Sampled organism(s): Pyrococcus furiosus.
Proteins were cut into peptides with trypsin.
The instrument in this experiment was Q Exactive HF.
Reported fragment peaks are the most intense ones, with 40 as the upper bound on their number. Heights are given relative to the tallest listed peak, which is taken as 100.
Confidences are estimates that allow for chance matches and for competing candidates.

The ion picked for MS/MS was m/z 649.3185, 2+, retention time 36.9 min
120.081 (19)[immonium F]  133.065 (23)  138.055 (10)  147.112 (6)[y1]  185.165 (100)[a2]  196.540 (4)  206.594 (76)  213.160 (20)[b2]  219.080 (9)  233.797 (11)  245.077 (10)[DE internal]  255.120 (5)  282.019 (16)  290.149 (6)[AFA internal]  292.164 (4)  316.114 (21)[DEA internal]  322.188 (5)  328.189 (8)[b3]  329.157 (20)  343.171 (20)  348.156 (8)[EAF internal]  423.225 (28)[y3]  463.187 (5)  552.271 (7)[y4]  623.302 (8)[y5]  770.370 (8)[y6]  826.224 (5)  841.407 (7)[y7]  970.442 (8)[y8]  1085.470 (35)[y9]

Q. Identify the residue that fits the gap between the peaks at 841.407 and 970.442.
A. Peak-to-peak difference 129.035; matches glutamate (E), residue mass 129.043.

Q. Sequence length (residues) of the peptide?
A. Number of residues: 11.

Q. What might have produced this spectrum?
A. VIDEAFAEFEK
Estimated confidence: confident

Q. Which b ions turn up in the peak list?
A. b2 and b3.

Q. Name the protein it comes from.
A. Pyruvate synthase subunit PorA (porA, Q51804), residues 235 to 245.